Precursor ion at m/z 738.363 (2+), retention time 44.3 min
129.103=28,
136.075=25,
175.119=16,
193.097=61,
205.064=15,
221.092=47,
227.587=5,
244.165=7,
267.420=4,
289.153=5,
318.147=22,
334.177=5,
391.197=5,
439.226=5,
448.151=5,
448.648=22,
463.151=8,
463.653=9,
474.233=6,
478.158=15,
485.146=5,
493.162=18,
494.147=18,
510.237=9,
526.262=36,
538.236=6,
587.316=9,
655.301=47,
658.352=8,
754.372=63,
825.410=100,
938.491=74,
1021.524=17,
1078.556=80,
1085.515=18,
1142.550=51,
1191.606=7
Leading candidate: GYIGM[Oxidation]LAVESTYR [high]
Theoretical neutral mass: 1474.7126 Da | Share of listed intensity explained: 80% | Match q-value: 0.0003 | From protein: N-alpha-acetyltransferase 30 (MAK3, Q03503) | Protein positions: 79-91 | Precursor neutral mass: 1474.711 Da | Order not fixed by the main ion series: G1-Y2, T11-Y12
Annotation:
136.075,imm(Y)
175.119,y1
193.097,a2
205.064,internal-GM[Oxidation]
221.092,b2
318.147,internal-IGM[Oxidation]
334.177,b3
391.197,b4
439.226,y3
474.233,b5-CH4SO
510.237,a5
526.262,y4
538.236,b5
587.316,b6-CH4SO
655.301,y5
658.352,b7-CH4SO
754.372,y6
825.410,y7
938.491,y8
1021.524,y9-CH4SO
1078.556,y10-CH4SO
1142.550,y10

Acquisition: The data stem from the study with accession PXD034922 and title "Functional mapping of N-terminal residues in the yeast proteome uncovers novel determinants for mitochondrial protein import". The sample comes from Saccharomyces cerevisiae. Conditions of this sample: strain: BY4741; material: cells; genotype: MAK3-protein A tagged; treatment: bait Mak3p (NatC); extract: IgG affinity purification of translating ribosomes (sel-TRAP). Cleavage enzyme: trypsin. Spectra from Q Exactive, fragmentation method HCD.